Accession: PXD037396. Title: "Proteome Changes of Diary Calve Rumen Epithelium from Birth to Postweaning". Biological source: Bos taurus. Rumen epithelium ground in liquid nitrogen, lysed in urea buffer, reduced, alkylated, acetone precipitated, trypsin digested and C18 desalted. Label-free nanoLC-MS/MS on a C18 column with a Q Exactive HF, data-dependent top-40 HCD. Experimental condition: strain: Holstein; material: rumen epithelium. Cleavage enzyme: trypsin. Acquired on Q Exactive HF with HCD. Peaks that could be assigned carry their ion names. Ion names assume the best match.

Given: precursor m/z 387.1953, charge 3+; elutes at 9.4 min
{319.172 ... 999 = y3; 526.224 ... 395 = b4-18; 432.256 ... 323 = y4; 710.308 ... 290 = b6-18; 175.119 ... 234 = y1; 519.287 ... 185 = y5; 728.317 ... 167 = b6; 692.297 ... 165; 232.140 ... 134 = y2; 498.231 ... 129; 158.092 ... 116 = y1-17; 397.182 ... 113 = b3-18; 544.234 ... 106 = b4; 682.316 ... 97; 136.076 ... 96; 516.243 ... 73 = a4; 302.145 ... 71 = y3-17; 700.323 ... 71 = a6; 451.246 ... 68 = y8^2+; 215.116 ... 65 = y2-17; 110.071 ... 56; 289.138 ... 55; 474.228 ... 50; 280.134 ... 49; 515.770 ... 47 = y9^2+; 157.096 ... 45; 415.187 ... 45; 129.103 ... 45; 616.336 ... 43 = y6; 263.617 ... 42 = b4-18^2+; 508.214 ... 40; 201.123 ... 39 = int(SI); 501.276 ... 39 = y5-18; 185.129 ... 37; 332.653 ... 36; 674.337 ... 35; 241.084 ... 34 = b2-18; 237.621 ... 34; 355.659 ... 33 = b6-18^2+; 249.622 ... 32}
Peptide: EEREPSISGR (near certain)
Mods: none | Calculated mass: 1158.5629 Da | Share of listed intensity explained: 78% | Cleavages seen: 8 of 9 | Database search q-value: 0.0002 | From protein: Protein-glutamine gamma-glutamyltransferase E (TGM3, A6QP57) | Protein positions: 475-484 | Neutral mass: 1158.564 Da | Order not shown by the fragments: R3-E4